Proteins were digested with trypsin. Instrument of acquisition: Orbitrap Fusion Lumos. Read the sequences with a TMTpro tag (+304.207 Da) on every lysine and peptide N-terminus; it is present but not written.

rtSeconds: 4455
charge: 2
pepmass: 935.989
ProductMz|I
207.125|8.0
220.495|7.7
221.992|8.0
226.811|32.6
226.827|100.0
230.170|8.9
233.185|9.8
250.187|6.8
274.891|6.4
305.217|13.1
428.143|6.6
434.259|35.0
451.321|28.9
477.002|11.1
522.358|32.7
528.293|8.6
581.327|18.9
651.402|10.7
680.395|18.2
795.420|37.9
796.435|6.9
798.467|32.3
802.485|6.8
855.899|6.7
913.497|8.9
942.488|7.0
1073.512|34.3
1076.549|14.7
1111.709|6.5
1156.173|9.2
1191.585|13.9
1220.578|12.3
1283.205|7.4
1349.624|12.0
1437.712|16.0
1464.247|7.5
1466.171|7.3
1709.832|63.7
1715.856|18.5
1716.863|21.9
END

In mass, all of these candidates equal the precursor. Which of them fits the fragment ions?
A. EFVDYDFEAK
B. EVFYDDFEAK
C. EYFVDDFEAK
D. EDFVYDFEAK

EFVDYDFEAK, candidate A.

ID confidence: confident, 99%
Annotated peaks: {"451.321": "y1", "522.358": "y2", "651.402": "y3", "798.467": "y4", "913.497": "y5", "1076.549": "y6", "1191.585": "y7", "1437.712": "y9", "434.259": "b1", "581.327": "b2", "680.395": "b3", "795.420": "b4", "1073.512": "b6", "1220.578": "b7", "1349.624": "b8", "305.217": "intact tag"}